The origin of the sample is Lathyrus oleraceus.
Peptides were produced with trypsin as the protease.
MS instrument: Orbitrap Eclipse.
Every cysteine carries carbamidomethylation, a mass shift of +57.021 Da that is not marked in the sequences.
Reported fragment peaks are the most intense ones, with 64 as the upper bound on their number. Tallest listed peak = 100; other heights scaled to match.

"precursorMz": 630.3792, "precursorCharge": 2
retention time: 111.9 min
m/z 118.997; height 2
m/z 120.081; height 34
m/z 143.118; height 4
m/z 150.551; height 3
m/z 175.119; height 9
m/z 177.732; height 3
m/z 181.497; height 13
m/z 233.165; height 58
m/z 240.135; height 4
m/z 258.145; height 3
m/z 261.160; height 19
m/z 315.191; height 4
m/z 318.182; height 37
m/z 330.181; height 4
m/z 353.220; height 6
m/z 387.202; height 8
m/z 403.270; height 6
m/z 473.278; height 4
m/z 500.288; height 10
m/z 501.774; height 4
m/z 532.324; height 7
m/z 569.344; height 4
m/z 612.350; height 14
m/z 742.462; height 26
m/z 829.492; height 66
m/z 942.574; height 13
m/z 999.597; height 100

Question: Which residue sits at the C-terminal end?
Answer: Arginine, symbol R.

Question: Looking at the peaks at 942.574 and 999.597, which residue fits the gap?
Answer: The gap comes to 57.023. The residue that fits is glycine (G), residue mass 57.021.

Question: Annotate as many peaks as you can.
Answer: 175.12 = y_1, 532.32 = y_4, 315.19 = y_5++, 742.46 = y_6, 829.49 = y_7, 942.57 = y_8, 999.60 = y_9, 261.16 = b_2, 318.18 = b_3, 612.35 = y_5-NH3, 500.29 = b_5-H2O, 233.17 = a_2, 240.14 = internal GLS-H2O, 258.15 = internal GLS, 120.08 = imm(F)

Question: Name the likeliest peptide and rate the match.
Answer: FLGLSLPPFLR - almost certain